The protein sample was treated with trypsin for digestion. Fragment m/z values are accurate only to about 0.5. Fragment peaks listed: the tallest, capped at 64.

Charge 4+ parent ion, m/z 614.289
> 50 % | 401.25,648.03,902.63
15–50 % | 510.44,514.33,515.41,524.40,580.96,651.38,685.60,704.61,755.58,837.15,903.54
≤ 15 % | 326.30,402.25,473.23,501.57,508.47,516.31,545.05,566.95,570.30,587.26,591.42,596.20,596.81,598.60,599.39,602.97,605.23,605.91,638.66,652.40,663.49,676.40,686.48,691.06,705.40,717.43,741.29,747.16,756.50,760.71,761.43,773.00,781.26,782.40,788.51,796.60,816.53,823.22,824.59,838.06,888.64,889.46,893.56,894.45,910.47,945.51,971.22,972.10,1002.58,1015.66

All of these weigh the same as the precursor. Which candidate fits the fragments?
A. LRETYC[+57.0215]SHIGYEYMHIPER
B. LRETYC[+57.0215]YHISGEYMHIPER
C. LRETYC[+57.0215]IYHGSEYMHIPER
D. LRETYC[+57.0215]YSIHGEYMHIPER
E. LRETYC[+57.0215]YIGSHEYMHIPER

A; LRETYC[+57.0215]SHIGYEYMHIPER. Count the b and y ions that match: 27 for A, 22 for B, 23 for C, 22 for D and 23 for E.

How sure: confident, 99%
Fragment assignments: y(5)^2+ 326.30, y(3) 401.25, y(3) 13C 402.25, y(4) 514.33, b(8)^2+ 524.40, b(9)^2+ 580.96, y(10)^2+ 648.03, y(5) 651.38, y(5) 13C 652.40, b(5) 663.49, b(16)^3+ 685.60, y(11)^2+ 704.61, b(12)^2+ 755.58, y(12)^2+ 773.00, y(6) 782.40, y(13)^2+ 816.53, b(6) 823.22, b(13)^2+ 837.15, b(14)^2+ 902.63, b(7) 910.47, y(7) 945.51, b(15)^2+ 971.22